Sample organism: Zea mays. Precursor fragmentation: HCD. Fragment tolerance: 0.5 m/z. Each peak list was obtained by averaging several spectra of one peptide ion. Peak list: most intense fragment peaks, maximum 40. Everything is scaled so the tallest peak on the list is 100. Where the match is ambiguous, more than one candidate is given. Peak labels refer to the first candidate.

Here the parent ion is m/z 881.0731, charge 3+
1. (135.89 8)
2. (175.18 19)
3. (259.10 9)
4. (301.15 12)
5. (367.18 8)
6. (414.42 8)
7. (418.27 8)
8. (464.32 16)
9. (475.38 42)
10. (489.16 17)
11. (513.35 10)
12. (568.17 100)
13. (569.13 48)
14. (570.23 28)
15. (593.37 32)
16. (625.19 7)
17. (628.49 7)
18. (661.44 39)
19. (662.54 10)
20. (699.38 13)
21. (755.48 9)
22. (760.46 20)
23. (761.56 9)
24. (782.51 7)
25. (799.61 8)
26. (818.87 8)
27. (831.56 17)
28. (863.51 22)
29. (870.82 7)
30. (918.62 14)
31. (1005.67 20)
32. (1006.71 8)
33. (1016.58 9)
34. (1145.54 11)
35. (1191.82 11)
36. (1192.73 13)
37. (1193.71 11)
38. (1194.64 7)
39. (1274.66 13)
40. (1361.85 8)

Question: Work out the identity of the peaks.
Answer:
mz,ion
175.18,y1
475.38,y4
661.44,y6
760.46,y7
831.56,y8
918.62,y9
1005.67,y10
301.15,b2
414.42,b3
513.35,b4
628.49,b5
699.38,b6
1016.58,b9
1145.54,b10
1274.66,b11
818.87,b14++
782.51,b7-H2O
662.54,y6 isotope
761.56,y7 isotope
1006.71,y10 isotope

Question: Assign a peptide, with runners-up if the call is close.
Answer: HYIVDATSEEESQM(ox)SSAVSVSVNR (confident, 99%)

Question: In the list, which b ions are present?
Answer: b2, b3, b4, b5, b6, b9, b10, b11 and b14.

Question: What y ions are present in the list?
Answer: y1, y4, y6, y7, y8, y9 and y10.

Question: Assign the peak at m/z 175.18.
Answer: The ion observed at m/z 175.18 is y1. It represents the last residue (R), charge 1+.